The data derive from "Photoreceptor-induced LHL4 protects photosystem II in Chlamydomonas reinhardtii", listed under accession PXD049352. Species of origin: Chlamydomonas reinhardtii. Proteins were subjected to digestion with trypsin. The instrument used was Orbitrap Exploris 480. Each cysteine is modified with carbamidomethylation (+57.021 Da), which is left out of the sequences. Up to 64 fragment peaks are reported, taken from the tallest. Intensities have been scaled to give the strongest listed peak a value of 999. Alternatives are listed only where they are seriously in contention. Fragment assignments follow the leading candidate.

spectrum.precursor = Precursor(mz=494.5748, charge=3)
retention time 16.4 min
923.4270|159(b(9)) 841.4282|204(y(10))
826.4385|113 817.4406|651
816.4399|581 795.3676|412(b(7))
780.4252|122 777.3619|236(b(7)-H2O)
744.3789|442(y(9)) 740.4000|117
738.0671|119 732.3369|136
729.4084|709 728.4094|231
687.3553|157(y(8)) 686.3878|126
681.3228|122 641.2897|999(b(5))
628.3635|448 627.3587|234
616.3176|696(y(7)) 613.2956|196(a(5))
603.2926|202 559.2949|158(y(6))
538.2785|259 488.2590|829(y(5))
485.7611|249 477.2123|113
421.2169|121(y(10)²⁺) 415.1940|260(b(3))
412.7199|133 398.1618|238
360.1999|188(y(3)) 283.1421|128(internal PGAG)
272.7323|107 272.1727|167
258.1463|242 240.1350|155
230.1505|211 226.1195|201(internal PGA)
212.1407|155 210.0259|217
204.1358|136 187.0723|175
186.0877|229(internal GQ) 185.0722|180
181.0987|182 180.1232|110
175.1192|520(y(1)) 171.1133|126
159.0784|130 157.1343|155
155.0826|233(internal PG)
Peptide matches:
- REEPEPGAGAGAGQR	99%
Formula: C59H96N22O23
Theoretical neutral mass: 1480.7019 Da
Precursor mass error: +0.5 ppm
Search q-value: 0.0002
Source protein: Serine aminopeptidase S33 domain-containing protein (CHLRE_06g255500v5, A0A2K3DMA1)
Protein positions: 472-486
Organism: Chlamydomonas reinhardtii
Measured neutral mass: 1480.703 Da
Residues whose order the peaks leave open: R1-E3, P4-E5, G11-A12, G13-Q14